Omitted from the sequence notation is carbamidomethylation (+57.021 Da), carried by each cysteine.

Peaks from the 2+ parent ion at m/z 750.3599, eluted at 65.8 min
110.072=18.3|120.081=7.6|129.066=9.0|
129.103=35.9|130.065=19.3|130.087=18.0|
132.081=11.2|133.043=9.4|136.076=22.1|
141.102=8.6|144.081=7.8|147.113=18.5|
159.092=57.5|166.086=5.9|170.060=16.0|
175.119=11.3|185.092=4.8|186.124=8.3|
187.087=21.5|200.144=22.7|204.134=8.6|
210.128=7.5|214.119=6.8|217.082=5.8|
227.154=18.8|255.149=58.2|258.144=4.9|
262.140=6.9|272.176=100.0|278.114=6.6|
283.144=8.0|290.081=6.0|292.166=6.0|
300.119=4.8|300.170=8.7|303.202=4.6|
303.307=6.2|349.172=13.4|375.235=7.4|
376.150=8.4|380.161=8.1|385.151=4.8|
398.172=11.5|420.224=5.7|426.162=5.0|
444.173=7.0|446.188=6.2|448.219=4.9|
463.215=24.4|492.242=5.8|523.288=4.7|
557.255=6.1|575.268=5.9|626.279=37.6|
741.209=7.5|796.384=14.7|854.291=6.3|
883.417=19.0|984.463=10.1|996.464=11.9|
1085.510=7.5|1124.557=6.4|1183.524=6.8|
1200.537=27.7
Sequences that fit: {"WIDTTSGIYNSDK": "near certain"}
Elemental formula: C66H98N16O24
Calculated monoisotopic mass: 1498.6940 Da
Bonds covered: 10 of 12
Measured neutral mass: 1498.705 Da
Fragment matches: y1-H2O 129.103, y1-NH3 130.087, imm(Y) 136.076, y1 147.113, imm(W) 159.092, int(DT) 217.082, int(SGI) 258.144, y2 262.140, a2 272.176, int(YN) 278.114, b2 300.170, y3 349.172, y4-NH3 446.188, int(GIYN) 448.219, y4 463.215, y5 626.279, y7 796.384, y8 883.417, y9 984.463, y10 1085.510, y11 1200.537

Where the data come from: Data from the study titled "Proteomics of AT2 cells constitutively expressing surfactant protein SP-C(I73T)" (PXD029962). Species: Mus musculus. Digestion of the proteins employed trypsin. MS instrument: Q Exactive HF | fragmentation: HCD.